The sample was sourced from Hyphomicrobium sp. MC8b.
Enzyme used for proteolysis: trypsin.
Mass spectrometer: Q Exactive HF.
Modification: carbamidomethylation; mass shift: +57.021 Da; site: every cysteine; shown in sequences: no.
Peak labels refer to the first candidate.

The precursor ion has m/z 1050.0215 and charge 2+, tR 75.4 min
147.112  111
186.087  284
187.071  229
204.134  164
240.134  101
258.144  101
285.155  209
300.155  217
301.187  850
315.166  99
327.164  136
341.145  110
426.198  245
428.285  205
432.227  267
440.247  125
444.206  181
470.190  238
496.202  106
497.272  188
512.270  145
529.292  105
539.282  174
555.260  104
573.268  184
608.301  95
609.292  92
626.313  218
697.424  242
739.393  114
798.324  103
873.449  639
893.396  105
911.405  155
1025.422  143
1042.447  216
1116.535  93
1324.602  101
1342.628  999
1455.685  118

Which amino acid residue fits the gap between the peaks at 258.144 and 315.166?
Observed 57.022, residue mass 57.021, matched to glycine (G).

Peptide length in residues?
21 amino acid residues.

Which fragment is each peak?
* 147.112 = y1+ +K
* 204.134 = y2+ +G
* 301.187 = y3+ +P
* 432.227 = y4+ +M
* 873.449 = y9+
* 1116.535 = y11+ +NE
* 1342.628 = y13+ +PE
* 258.144 = b3+ +SGL
* 315.166 = b4+ +G
* 444.206 = b5+ +E
* 240.134 = b3-H2O+
* 426.198 = b5-H2O+
* 539.282 = b6-H2O+
* 626.313 = b7-H2O+
* 739.393 = b8-H2O+
* 187.071 = internal GE
* 300.155 = internal LGE
* 341.145 = internal PEN
* 470.190 = internal PENE
* 573.268 = internal PGSSIM

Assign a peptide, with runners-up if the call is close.
1. SGLGELSLPENEPGSSIMPGK, 0.99

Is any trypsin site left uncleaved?
No, none.

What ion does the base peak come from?
The annotation at m/z 1342.628 is y13+, which stands for the last 13 residues (PENEPGSSIMPGK), charge 1+.

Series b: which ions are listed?
b3, b4 and b5.

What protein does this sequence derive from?
Fumarate hydratase class II (fumC, A0A1I7NPU0, Hyphomicrobium facile), residues 304 to 324.